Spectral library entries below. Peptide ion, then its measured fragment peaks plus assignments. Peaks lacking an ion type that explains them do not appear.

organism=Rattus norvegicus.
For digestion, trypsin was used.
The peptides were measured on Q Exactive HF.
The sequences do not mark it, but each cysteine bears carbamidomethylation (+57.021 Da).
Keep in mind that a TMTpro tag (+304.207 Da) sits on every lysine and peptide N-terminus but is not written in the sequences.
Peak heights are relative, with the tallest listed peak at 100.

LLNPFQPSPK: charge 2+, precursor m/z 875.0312
[120.081 17] "F immonium"
[226.119 10] "QP internal"
[305.215 21] "tag ion"
[373.188 8] "PFQ internal"
[390.304 16] "a1"
[418.299 45] "b1"
[451.320 30] "y1"
[531.383 33] "b2"
[548.373 68] "y2"
[617.431 8] "a3"
[635.405 9] "y3"
[645.426 67] "b3"
[732.458 100] "y4"
[843.491 16] "y5-NH3"
[861.553 9] "a5"
[889.548 20] "b5"
[989.612 10] "a6"
[1017.607 39] "b6"
[1104.639 33] "y7"
[1749.057 43] "parent"
Estimated confidence: secure, 99%

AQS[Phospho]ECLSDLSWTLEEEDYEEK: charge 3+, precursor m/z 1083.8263
[136.076 20] "Y immonium"
[159.092 57] "W immonium"
[215.139 17] "TL internal"
[305.214 28] "tag ion"
[376.251 17] "b1"
[451.319 100] "y1"
[504.309 15] "b2"
[562.351 15] "y2-H2O"
[580.362 64] "y2"
[702.373 31] "b4-H3PO4"
[709.404 66] "y3"
[862.403 44] "b5-H3PO4"
[872.467 49] "y4"
[960.381 43] "b5"
[975.487 38] "b6-H3PO4"
[987.494 46] "y5"
[1073.467 31] "b6"
[1116.537 43] "y6"
[1177.547 71] "b8-H3PO4"
[1245.583 38] "y7"
[1275.523 52] "b8"
[1290.631 34] "b9-H3PO4"
[1374.621 28] "y8"
[1377.660 19] "b10-H3PO4"
[1388.609 21] "b9"
[1457.629 36] "b10-H2O"
[1475.641 17] "b10"
[1487.703 19] "y9"
Estimated confidence: secure, 99%

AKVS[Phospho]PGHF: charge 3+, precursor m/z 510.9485
[110.071 100] "H immonium"
[120.081 10] "F immonium"
[285.134 5] "y2-H2O"
[292.140 5] "PGH internal"
[303.145 18] "y2"
[305.214 11] "tag ion"
[348.256 35] "a1"
[376.251 10] "b1"
[454.315 6] "b3²⁺"
[457.219 8] "y4"
[808.553 15] "b2"
[976.644 25] "b4-H3PO4"
[1073.696 6] "b5-H3PO4"
[1130.717 47] "b6-H3PO4"
Estimated confidence: secure, 99%

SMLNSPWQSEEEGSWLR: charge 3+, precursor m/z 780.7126
[159.092 20] "W immonium"
[175.119 23] "y1"
[256.145 23] "PW-CO internal"
[284.139 25] "PW internal"
[288.203 7] "y2"
[392.247 14] "b1"
[412.198 15] "PWQ internal"
[474.283 8] "y3"
[523.287 44] "b2"
[618.336 35] "y5"
[636.371 55] "b3"
[722.420 7] "a4"
[747.379 30] "y6"
[750.414 66] "b4"
[809.452 19] "a5"
[819.435 57] "b5-H2O"
[837.446 84] "b5"
[858.409 7] "y7-H2O"
[876.421 37] "y7"
[987.453 6] "y8-H2O"
[1005.464 31] "y8"
[1074.486 7] "y9-H2O"
[1092.496 100] "y9"
[1092.579 7] "a7"
[1120.576 9] "b7"
[1202.544 18] "y10-H2O"
[1203.530 28] "y10-NH3"
[1220.555 42] "y10"
[1406.634 20] "y11"
[1503.688 15] "y12"
Estimated confidence: secure, 99%